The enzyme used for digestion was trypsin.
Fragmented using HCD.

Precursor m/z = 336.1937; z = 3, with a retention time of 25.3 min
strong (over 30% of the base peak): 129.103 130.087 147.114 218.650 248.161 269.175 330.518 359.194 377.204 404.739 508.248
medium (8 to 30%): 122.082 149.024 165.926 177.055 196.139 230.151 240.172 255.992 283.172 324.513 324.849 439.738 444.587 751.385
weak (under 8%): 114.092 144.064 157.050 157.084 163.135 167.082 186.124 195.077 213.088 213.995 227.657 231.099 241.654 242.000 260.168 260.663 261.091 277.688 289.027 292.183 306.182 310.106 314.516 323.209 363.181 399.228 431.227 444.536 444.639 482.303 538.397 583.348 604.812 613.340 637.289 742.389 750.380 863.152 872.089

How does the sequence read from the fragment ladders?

From precursor m/z 336.1937 and charge 3+, the neutral mass comes to 1005.559 Da.

y series, read from the C-terminus, starting from water plus a proton (19.018):
y1 147.114: +128.096 = K
y2 248.161: +101.047 = T
y3 377.204: +129.043 = E
y4 508.248: +131.044 = M
y5 637.289: +129.041 = E
y6 750.380: +113.091 = L/I
Subtracting the last y ion from MH+: 256.19 = a mass that would fit K + K

That gives [256.19]LEMETK; these steps do not settle the rest. Any L could be I.

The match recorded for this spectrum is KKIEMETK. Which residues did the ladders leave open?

KK accounts for the 256.19 gap (calc. 256.190).
The peptide's calculated mass is 1005.553 Da.

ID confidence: 0.99
Peak identities: 147.114 [y1+ +K] | 248.161 [y2+ +T] | 377.204 [y3+ +E] | 508.248 [y4+ +M] | 637.289 [y5+ +E] | 750.380 [y6+ +I] | 439.738 [y7++ +K] | 129.103 [b2++ +KK] | 130.087 [y1-NH3+] | 230.151 [y2-H2O+] | 359.194 [y3-H2O+] | 431.227 [y7-NH3++] | 240.172 [b2-NH3+] | 482.303 [b4-NH3+] | 241.654 [b4-NH3++] | 613.340 [b5-NH3+] | 742.389 [b6-NH3+] | 330.518 [p-NH3+++] | 213.088 [int. ET-H2O] | 231.099 [int. ET] | 261.091 [int. EM]